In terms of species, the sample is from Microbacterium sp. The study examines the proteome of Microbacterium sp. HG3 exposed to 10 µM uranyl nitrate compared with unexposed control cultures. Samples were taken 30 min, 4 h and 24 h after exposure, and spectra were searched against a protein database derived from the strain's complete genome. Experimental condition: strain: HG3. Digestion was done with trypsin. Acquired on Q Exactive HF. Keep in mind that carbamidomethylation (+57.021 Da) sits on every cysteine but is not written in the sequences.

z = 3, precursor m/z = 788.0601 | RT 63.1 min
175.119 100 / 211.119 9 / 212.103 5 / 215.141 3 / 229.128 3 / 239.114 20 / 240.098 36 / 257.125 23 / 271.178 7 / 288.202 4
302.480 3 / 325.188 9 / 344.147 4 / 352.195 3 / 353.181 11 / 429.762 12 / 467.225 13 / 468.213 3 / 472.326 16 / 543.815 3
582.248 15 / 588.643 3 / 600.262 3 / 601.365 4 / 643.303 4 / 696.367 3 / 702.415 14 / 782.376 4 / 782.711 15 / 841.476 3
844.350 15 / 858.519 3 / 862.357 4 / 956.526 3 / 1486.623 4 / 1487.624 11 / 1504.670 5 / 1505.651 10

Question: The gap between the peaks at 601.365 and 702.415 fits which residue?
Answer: The step is 101.050; threonine (T) has residue mass 101.048 and matches it.

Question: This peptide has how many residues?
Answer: A total of 19 residues.

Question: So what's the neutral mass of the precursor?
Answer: Computed: 2361.158 Da. Method: (m/z − 1.00728) × 3.

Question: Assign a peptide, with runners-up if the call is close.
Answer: QQLDDFDEREIDRTEAIIR
Match confidence: 99%

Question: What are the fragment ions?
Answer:
m/z 175.12: y1+
m/z 240.10: b2-NH3+
m/z 257.13: b2+
m/z 239.11: b2-H2O+
m/z 472.33: y4+
m/z 844.35: b7-H2O+
m/z 582.25: b5-H2O+
m/z 702.42: y6+
m/z 467.23: b4-H2O+
m/z 429.76: y7++
m/z 353.18: b3-NH3+
m/z 1487.62: b12-NH3+
m/z 271.18: y2-NH3+
m/z 1504.67: b12+
m/z 344.15: LDD internal
m/z 288.20: y2+
m/z 782.38: prec-NH3+++
m/z 601.37: y5+
m/z 862.36: b7+
m/z 858.52: y7+
m/z 543.82: y9++
m/z 600.26: b5+
m/z 956.53: y8-NH3+
m/z 229.13: a2+
m/z 468.21: b4-NH3+
m/z 352.20: b3-H2O+

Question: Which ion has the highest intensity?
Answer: Identity of m/z 175.119: y1+ - the last residue (R), charge 1+.

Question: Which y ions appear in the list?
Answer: y1, y2, y4, y5, y6, y7 and y9.

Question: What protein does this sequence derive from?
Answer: Signal recognition particle protein (ffh, A0A2T7WBM3, Microbacterium testaceum), residues 365 to 383.